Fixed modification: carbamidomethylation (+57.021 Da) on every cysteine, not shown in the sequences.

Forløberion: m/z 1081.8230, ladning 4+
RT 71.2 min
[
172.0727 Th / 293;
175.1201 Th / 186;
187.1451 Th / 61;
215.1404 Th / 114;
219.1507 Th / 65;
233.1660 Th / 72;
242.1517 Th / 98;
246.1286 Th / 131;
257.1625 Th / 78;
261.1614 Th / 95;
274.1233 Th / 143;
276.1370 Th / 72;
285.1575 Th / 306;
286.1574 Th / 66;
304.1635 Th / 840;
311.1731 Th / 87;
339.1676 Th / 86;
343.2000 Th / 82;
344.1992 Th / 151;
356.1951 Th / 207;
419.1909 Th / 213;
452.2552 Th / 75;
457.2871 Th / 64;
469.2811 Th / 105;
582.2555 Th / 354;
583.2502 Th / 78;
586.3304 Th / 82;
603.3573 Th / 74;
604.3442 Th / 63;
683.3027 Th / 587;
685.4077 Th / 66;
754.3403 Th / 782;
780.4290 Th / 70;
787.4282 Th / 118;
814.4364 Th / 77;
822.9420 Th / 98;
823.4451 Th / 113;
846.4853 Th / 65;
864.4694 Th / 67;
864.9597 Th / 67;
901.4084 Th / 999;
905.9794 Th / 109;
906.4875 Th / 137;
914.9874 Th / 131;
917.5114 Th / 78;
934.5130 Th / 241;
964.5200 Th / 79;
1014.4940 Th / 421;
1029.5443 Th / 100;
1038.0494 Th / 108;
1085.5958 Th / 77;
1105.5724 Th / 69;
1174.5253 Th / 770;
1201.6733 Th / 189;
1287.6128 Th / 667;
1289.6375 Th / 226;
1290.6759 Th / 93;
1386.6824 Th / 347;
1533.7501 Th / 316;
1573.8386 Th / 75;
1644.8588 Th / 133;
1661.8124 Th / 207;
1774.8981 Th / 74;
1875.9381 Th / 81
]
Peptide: GNLALNTLHPAVSVGQ[Deamidated]ATTVEIFLTLQFVLCIFATYDER as its M+1 isotope, probability 90%
Modified residues: deamidation on Q16
Theoretical neutral mass: 4322.2297 Da
Matched intensity: 86%
Stretches of unproven order: G1-N2, N6-H9, P10-V12, S13-Q16, T18-E21, I22-L24
Interpreted peaks:
[
172.0727 Th / 293 <b2>;
175.1201 Th / 186 <y1>;
187.1451 Th / 61 <int. TL-CO>;
215.1404 Th / 114 <int. TL>;
219.1507 Th / 65 <?>;
233.1660 Th / 72 <int. IF-CO>;
242.1517 Th / 98 <int. LQ>;
246.1286 Th / 131 <int. LC-CO>;
257.1625 Th / 78 <a3>;
261.1614 Th / 95 <int. IF>;
274.1233 Th / 143 <int. LC>;
276.1370 Th / 72 <int. QF>;
285.1575 Th / 306 <b3>;
286.1574 Th / 66 <?>;
304.1635 Th / 840 <y2>;
311.1731 Th / 87 <?>;
339.1676 Th / 86 <b4-NH3>;
343.2000 Th / 82 <int. TLQ>;
344.1992 Th / 151 <?>;
356.1951 Th / 207 <b4>;
419.1909 Th / 213 <y3>;
452.2552 Th / 75 <b5-NH3>;
457.2871 Th / 64 <?>;
469.2811 Th / 105 <b5>;
582.2555 Th / 354 <y4>;
583.2502 Th / 78 <?>;
586.3304 Th / 82 <?>;
603.3573 Th / 74 <?>;
604.3442 Th / 63 <?>;
683.3027 Th / 587 <y5>;
685.4077 Th / 66 <?>;
754.3403 Th / 782 <y6>;
780.4290 Th / 70 <b8-NH3>;
787.4282 Th / 118 <b16^2>;
814.4364 Th / 77 <b17-NH3^2>;
822.9420 Th / 98 <b17^2>;
823.4451 Th / 113 <b17^2 iso1>;
846.4853 Th / 65 <?>;
864.4694 Th / 67 <b18-H2O^2>;
864.9597 Th / 67 <b18-NH3^2>;
901.4084 Th / 999 <y7>;
905.9794 Th / 109 <?>;
906.4875 Th / 137 <?>;
914.9874 Th / 131 <b19-H2O^2>;
917.5114 Th / 78 <?>;
934.5130 Th / 241 <b9>;
964.5200 Th / 79 <b20-H2O^2>;
1014.4940 Th / 421 <y8>;
1029.5443 Th / 100 <b21-NH3^2>;
1038.0494 Th / 108 <b21^2>;
1085.5958 Th / 77 <b22-H2O^2>;
1105.5724 Th / 69 <?>;
1174.5253 Th / 770 <y9>;
1201.6733 Th / 189 <b12>;
1287.6128 Th / 667 <y10>;
1289.6375 Th / 226 <?>;
1290.6759 Th / 93 <?>;
1386.6824 Th / 347 <y11>;
1533.7501 Th / 316 <y12>;
1573.8386 Th / 75 <b16>;
1644.8588 Th / 133 <?>;
1661.8124 Th / 207 <y13>;
1774.8981 Th / 74 <y14>;
1875.9381 Th / 81 <y15>
]

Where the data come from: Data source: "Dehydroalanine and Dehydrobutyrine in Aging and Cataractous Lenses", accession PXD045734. Organism(s): Homo sapiens. Sample details: material: lens fiber cells; extract: urea-insoluble fraction. Proteins were proteolysed with trypsin. MS/MS on Q Exactive, fragmentation by HCD.